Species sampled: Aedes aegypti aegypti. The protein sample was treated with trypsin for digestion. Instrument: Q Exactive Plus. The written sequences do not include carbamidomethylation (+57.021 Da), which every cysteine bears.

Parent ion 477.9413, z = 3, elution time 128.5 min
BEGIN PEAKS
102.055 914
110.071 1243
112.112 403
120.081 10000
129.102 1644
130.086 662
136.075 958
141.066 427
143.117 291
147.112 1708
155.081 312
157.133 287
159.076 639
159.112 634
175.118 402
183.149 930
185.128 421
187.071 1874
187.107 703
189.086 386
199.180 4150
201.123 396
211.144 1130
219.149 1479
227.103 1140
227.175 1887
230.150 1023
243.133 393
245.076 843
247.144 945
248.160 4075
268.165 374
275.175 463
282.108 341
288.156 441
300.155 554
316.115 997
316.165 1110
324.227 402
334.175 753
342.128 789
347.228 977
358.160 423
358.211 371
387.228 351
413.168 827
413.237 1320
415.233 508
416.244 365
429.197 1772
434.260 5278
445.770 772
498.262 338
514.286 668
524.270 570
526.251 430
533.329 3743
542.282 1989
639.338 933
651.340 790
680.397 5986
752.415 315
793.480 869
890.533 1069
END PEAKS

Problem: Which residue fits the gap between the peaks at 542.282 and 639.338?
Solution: A difference of 97.056 is observed; it matches proline (P), residue mass 97.053.

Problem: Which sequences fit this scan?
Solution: LIADEPLFVSVTK
Chance of being right: 99%

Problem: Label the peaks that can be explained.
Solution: E immonium 102.055, F immonium 120.081, y1-H2O 129.102, y1-NH3 130.086, y1 147.112, internal IA-CO 157.133, internal AD-CO 159.076, internal VS-CO 159.112, internal PL-CO 183.149, internal IA 185.128, internal AD 187.071, internal VS 187.107, a2 199.180, internal VT 201.123, internal PL 211.144, internal FV-CO 219.149, internal EP 227.103, b2 227.175, y2-H2O 230.150, internal DE 245.076, internal FV 247.144, y2 248.160, internal SVT 288.156, internal IAD 300.155, internal ADE 316.115, internal FVS-H2O 316.165, internal FVS 334.175, internal DEP 342.128, y3 347.228, internal PLF 358.211, internal ADEP 413.168, b4 413.237, internal IADE 429.197, y4 434.260, y8++ 445.770, a5 514.286, b5-H2O 524.270, y5 533.329, b5 542.282, b6 639.338, y6 680.397, b7 752.415, y7 793.480, y8 890.533